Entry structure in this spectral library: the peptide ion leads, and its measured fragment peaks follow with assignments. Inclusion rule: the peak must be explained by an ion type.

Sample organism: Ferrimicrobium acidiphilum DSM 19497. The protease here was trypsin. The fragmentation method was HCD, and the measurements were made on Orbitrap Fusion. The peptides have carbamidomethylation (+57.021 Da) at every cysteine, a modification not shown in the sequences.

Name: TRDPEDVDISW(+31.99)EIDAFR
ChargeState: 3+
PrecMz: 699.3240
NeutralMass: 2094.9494
data:
  373.182: 6  # b3
  393.228: 12  # y3
  464.705: 7  # b8^2+
  508.252: 32  # y4
  599.276: 8  # b5
  621.338: 26  # y5
  714.310: 35  # b6
  750.380: 23  # y6
  813.372: 13  # b7
  928.404: 100  # b8
  968.448: 23  # y7
  1041.484: 18  # b9
  1055.481: 81  # y8
  1128.517: 10  # b10
  1283.601: 8  # y10
  1475.622: 7  # b12
Match probability: 90%

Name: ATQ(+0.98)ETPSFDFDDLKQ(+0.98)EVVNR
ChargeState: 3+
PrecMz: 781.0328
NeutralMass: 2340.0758
data:
  173.092: 5  # b2
  213.088: 2  # internal-TQ(+0.98)-H2O
  231.098: 6  # internal-TQ(+0.98)
  259.093: 3  # internal-Q(+0.98)E
  284.125: 10  # b3-H2O
  289.163: 2  # y2
  302.136: 2  # b3
  342.130: 6  # internal-TQ(+0.98)E-H2O
  360.141: 5  # internal-TQ(+0.98)E
  413.169: 2  # b4-H2O
  431.178: 4  # b4
  447.189: 3  # internal-PSFD
  487.301: 3  # y4
  493.790: 3  # y8^2+
  514.216: 6  # b5-H2O
  532.226: 5  # b5
  616.344: 3  # y5
  682.345: 3  # y11^2+
  739.864: 3  # y12^2+
  745.386: 8  # y6
  775.033: 6  # prec-H2O^3+
  813.396: 4  # y13^2+
  856.913: 8  # y14^2+
  873.482: 5  # y7
  896.435: 3  # y15-H2O^2+
  905.440: 83  # y15^2+
  905.942: 100  # y15^2+ isotope
  946.964: 2  # y16-H2O^2+
  947.467: 3  # y16-H2O^2+ isotope
  955.963: 22  # y16^2+
  956.465: 30  # y16^2+ isotope
  986.561: 4  # y8
  1011.479: 5  # y17-H2O^2+
  1011.981: 8  # y17-H2O^2+ isotope
  1020.486: 12  # y17^2+
  1020.985: 18  # y17^2+ isotope
  1076.003: 4  # y18-H2O^2+
  1076.506: 6  # y18-H2O^2+ isotope
  1085.008: 9  # y18^2+
  1085.508: 16  # y18^2+ isotope
  1101.595: 4  # y9
  1216.620: 3  # y10
  1363.682: 4  # y11
  1478.724: 3  # y12
Match probability: 99%

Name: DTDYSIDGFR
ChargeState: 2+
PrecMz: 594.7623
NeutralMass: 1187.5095
data:
  136.075: 16  # Imm-Y
  189.087: 39  # a2
  199.071: 16  # b2-H2O
  217.084: 18  # b2
  314.099: 19  # b3-H2O
  332.111: 29  # b3
  379.209: 17  # y3
  494.239: 29  # y4
  607.326: 23  # y5
  694.354: 100  # y6
  857.417: 51  # y7
  972.444: 83  # y8
Match probability: 99%